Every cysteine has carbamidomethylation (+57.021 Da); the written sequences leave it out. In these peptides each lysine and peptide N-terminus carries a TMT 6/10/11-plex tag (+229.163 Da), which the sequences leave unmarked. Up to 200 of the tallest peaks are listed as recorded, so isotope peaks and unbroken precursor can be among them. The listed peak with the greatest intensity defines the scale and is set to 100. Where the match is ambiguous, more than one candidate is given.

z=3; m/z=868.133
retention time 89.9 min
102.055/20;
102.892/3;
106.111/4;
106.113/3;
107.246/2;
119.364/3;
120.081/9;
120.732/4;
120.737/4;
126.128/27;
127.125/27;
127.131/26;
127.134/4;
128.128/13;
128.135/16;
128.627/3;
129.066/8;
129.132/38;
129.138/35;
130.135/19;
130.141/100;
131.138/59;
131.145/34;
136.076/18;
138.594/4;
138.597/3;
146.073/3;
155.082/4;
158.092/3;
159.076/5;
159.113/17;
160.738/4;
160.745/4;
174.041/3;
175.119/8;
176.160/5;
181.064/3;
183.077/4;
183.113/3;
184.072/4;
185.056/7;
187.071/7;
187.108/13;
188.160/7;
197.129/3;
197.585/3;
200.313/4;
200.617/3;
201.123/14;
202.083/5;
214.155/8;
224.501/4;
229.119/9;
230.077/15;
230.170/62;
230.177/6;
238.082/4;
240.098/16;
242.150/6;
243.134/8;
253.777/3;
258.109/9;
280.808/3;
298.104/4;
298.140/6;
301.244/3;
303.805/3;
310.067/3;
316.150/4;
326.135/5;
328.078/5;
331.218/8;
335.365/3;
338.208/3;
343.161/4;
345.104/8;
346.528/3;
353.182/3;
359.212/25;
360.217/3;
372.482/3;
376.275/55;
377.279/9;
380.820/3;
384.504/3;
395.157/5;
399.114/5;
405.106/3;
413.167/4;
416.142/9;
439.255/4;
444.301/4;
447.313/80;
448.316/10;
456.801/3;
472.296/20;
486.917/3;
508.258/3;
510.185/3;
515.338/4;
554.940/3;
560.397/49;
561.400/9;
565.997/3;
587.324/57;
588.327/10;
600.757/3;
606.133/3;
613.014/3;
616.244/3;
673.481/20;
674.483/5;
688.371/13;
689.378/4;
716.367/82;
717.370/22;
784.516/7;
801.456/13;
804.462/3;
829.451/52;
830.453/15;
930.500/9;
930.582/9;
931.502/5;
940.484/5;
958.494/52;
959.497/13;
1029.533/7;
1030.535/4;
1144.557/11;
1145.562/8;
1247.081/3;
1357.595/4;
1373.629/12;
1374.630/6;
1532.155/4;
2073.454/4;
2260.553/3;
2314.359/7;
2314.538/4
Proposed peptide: EIDELEADNDLSVEQLLAK
ID confidence: firm
Modifications: only the fixed ones; Calculated monoisotopic mass: 2601.3791 Da; Share of listed intensity explained: 82%; Bonds covered: 14 of 18; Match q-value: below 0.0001; Measured neutral mass: 2601.377 Da
Annotated peaks: reporter = 130.141 | b4 = 716.367 | y2 = 447.313 | tag ion = 230.170 | reporter = 131.138 | b3 = 587.324 | y1 = 376.275 | b5 = 829.451 | b6 = 958.494 | y3 = 560.397 | reporter = 129.132 | reporter = 129.138 | reporter = 131.145 | reporter = 126.128 | reporter = 127.125 | reporter = 127.131 | b1 = 359.212 | b4 isotope = 717.370 | y4 = 673.481 | E immonium = 102.055 | b2 = 472.296 | reporter = 130.135 | int. SV-28 = 159.113 | int. EQ-18 = 240.098 | reporter = 128.135 | b5 isotope = 830.453 | int. DN = 230.077 | int. LS = 201.123 | b6 isotope = 959.497 | reporter = 128.128 | a5 = 801.456 | int. SV = 187.108 | a4 = 688.371 | b10 = 1373.629 | b8 = 1144.557 | b3 isotope = 588.327 | y2 isotope = 448.316 | int. ADND = 416.142 | y6 = 930.582 | y1 isotope = 377.279 | int. ID = 229.119 | a6 = 930.500 | y3 isotope = 561.400 | int. EQ = 258.109 | b8 isotope = 1145.562 | a1 = 331.218 | int. EL = 243.134 | int. QL-28 = 214.155 | int. DND = 345.104 | y5-17 = 784.516 | b7 = 1029.533 | int. AD = 187.071 | int. DLS-18 = 298.140 | int. QL = 242.150 | b10 isotope = 1374.630 | int. DN-28 = 202.083 | a6 isotope = 931.502 | int. AD-28 = 159.076 | y4 isotope = 674.483 | b6-18 = 940.484 | reporter = 127.134 | a2 = 444.301 | int. DLS = 316.150 | b7 isotope = 1030.535 | int. NDL = 343.161 | a4 isotope = 689.378 | int. LS-18 = 183.113 | b1 isotope = 360.217

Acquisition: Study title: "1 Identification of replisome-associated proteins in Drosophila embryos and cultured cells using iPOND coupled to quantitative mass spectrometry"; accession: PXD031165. Sampled organism(s): Drosophila melanogaster. Sample details: material: whole embryos; time: 3-5 h after egg laying (post-MZT); extract: iPOND streptavidin pull-down of EdU-labelled nascent chromatin; multiplexed conditions: EdU pulse and thymidine chase replicates. Enzyme: trypsin. The data were collected using HCD fragmentation.